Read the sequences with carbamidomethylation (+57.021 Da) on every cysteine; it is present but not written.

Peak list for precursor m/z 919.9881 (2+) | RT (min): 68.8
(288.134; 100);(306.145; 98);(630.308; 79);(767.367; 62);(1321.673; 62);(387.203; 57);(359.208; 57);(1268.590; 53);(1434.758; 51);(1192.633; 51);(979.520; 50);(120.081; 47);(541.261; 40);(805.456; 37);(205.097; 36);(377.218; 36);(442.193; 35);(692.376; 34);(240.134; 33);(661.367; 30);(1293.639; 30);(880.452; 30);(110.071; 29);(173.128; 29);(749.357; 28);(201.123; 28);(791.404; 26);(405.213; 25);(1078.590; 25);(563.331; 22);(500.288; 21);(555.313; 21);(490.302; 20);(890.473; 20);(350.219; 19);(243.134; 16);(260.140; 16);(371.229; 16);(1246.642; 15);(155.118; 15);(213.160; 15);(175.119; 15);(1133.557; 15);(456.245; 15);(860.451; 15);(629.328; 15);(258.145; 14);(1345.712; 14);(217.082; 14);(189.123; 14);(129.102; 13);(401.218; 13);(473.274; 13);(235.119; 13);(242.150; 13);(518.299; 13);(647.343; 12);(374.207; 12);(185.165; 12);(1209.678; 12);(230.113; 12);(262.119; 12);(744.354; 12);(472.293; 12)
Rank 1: FGTVLENVVLHPDTQVA
Confidence: 99%
Runners-up: none close
Modified residues: none
Elemental formula: C83H131N21O26
Precursor mass error: +2.3 ppm
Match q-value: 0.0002
Residues whose order the peaks leave open: F1-G2, P12-Q15, V16-A17
Assigned peaks: imm H 110.071, imm F 120.081, int. TV-CO 173.128, int. VL-CO 185.165, y2 189.123, int. TV 201.123, b2 205.097, int. VL 213.160, int. DT 217.082, int. TQ 230.113, int. HP 235.119, int. GTV-H2O 240.134, int. LE 243.134, int. GTV 258.145, b3-H2O 288.134, b3 306.145, int. VLH 350.219, int. GTVL 371.229, a4 377.218, b4-H2O 387.203, b4 405.213, int. PDTQ 442.193, int. VLEN 456.245, a5 490.302, b5-H2O 500.288, b5 518.299, int. PDTQV 541.261, b6-H2O 629.328, y6 630.308, b6 647.343, b7-NH3 744.354, y7-H2O 749.357, y7 767.367, b8 860.451, y8 880.452, y9 979.520, y10 1078.590, y11 1192.633, y12 1321.673, y13 1434.758

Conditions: The proteins were cleaved with trypsin. Spectra from Orbitrap Exploris 480, fragmentation method HCD.